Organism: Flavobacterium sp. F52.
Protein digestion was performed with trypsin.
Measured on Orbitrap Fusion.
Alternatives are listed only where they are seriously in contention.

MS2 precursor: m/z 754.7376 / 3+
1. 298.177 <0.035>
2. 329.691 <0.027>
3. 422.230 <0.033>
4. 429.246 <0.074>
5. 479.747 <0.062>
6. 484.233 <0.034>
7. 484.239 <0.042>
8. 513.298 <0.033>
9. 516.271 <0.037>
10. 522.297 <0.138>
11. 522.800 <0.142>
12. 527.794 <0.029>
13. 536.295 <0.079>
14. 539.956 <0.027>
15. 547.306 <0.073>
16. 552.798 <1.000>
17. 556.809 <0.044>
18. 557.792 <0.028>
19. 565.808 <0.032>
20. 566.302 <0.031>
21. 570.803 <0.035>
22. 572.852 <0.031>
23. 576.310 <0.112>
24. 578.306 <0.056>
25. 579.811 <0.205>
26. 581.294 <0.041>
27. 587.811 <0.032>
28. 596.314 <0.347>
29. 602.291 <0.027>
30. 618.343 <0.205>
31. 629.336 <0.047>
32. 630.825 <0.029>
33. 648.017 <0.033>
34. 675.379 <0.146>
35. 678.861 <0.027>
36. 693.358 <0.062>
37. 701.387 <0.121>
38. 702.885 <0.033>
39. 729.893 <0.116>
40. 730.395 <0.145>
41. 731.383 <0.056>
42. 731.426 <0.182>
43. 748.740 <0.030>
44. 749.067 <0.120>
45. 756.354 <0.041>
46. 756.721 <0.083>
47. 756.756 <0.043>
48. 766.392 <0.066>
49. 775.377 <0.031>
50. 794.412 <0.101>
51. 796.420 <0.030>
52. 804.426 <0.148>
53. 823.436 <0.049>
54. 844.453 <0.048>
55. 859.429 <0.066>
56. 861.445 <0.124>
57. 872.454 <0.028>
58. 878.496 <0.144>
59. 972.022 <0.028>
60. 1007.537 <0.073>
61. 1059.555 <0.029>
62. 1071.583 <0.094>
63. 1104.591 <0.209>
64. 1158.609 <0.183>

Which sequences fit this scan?
* SKNVFVEGPISPEFIAESIAK (0.99)

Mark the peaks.
298.18 [int(PIS)], 429.25 [b4], 479.75 [b9²⁺], 536.30 [b10²⁺], 547.31 [y5], 552.80 [y10²⁺], 570.80 [b11-H2O²⁺], 576.31 [b5], 579.81 [b11²⁺], 596.31 [y11²⁺], 618.34 [y6], 675.38 [b6], 701.39 [y13²⁺], 729.89 [y14²⁺], 730.40 [y14²⁺ 13C], 731.43 [y7], 748.74 [prec-H2O³⁺], 749.07 [prec-NH3³⁺], 766.39 [b14²⁺], 794.41 [y15²⁺], 804.43 [b7], 861.45 [b8], 878.50 [y8], 1007.54 [y9], 1071.58 [b10], 1104.59 [y10], 1158.61 [b11]

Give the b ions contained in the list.
b4, b5, b6, b7, b8, b9, b10, b11 and b14.